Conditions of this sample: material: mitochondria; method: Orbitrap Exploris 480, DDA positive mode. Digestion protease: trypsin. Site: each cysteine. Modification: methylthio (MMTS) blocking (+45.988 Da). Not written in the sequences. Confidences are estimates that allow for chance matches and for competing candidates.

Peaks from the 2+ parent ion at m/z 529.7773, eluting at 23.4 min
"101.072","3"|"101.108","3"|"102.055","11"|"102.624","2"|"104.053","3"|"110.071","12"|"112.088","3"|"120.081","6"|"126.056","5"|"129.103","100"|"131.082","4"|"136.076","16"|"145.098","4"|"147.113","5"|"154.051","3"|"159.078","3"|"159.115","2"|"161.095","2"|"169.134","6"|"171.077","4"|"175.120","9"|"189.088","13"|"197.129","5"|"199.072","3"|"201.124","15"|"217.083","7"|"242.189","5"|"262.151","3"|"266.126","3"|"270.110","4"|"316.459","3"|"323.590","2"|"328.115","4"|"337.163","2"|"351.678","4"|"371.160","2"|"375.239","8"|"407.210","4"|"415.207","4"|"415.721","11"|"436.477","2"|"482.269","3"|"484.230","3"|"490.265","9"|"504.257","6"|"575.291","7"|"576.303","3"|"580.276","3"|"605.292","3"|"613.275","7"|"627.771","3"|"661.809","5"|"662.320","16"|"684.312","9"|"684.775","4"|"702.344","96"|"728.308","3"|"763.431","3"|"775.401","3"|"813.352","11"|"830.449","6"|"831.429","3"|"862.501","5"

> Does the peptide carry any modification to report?
No modifications to list.

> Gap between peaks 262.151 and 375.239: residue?
Peak-to-peak difference 113.088; matches leucine or isoleucine (L/I), residue mass 113.084.

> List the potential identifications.
DLKPDDISR
Assignment confidence: secure

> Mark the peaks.
imm K	101.108
imm R-NH3	112.088
y1	175.120
a2	201.124
y2	262.151
internal PDD	328.115
y6^2	351.678
y3	375.239
y7-NH3^2	407.210
y7^2	415.721
y4	490.265
y5	605.292
b6	684.312
y6	702.344
y7	830.449

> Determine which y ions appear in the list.
y1, y2, y3, y4, y5, y6 and y7.

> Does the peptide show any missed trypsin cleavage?
The peptide contains none.